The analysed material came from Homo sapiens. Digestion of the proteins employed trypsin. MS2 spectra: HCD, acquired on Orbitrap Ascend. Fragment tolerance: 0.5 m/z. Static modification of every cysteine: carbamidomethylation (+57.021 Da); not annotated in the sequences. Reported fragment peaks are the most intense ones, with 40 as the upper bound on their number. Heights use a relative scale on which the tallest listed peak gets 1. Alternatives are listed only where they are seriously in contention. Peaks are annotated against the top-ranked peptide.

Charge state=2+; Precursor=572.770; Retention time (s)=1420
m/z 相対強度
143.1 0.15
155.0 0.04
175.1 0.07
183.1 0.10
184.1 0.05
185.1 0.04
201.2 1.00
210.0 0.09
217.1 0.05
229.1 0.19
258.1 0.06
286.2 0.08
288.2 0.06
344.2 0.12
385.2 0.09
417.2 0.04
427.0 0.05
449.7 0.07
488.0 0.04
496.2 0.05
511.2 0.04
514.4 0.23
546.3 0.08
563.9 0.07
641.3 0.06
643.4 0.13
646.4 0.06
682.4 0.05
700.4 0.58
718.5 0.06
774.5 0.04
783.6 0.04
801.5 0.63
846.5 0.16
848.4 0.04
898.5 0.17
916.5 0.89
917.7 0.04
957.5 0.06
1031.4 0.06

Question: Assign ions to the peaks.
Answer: 286.2 y2 +TR[+10.0083] | 385.2 y3 +V | 514.4 y4 +E | 643.4 y5 +E | 700.4 y6 +G | 801.5 y7 +T | 916.5 y8 +D | 229.1 b2 +DL | 344.2 b3 +D | 682.4 y6-H2O | 783.6 y7-H2O | 898.5 y8-H2O | 201.2 a2 | 417.2 a4 | 563.9 precursor-H2O++ | 917.7 y8 isotope

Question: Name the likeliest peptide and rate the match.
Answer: DLDTGEEVTR[+10.0083]
Chance of being right: 99%